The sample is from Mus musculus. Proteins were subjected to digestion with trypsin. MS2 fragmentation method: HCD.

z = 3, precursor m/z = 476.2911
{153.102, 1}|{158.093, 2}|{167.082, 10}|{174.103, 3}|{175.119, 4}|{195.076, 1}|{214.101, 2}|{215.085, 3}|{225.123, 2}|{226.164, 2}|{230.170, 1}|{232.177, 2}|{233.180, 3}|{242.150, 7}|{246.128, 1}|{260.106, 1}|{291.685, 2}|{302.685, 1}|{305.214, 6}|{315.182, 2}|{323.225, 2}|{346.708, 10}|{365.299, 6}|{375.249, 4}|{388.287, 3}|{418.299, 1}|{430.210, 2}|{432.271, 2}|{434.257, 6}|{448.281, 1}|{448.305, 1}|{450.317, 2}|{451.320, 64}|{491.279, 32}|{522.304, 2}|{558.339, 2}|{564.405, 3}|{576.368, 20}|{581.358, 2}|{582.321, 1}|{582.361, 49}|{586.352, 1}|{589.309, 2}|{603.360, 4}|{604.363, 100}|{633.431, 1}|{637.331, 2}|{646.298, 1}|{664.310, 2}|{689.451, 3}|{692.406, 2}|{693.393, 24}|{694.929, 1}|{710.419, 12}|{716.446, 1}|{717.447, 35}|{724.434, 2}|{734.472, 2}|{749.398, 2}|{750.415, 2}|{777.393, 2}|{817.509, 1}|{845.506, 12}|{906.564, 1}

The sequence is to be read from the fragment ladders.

Taking the precursor at m/z 476.2911 with its charge of 3+, we get a neutral mass of 1425.851 Da.

The y ions, taken from the C-terminus, build up from water plus a proton (19.018):
y1 451.320: +432.302 = K(+304.21)
y2 582.361: +131.041 = M
y3 710.419: +128.058 = Q
Last y ion to whole peptide (MH+): 716.44 = a gap, left open

b ions in order from the N-terminus, measured from a proton (1.007):
b1 434.257: +433.250 = E with the terminal +304.21
b2 491.279: +57.022 = G
b3 604.363: +113.084 = L/I
b4 717.447: +113.084 = L/I
b5 845.506: +128.059 = Q
Last b ion to MH+ minus water: 563.34 = a gap that fits K(+304.21) + M (order open)

The matched sequence, (+304.21)-EGLLQMK(+304.21), has a theoretical mass of 1425.851 Da. The masses do not tell L from I, so that choice is not read from the ladders.

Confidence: highly likely, 95%
Ions assigned:
604.363	b3
451.320	y1
582.361	y2
717.447	b4
491.279	b2
693.393	y3-NH3
576.368	a3
845.506	b5
710.419	y3
242.150	internal LQ
434.257	b1
305.214	cleaved tag
689.451	a4
692.406	y3-H2O
291.685	y2^2+
226.164	y1^2+
817.509	a5
586.352	b3-H2O
260.106	internal QM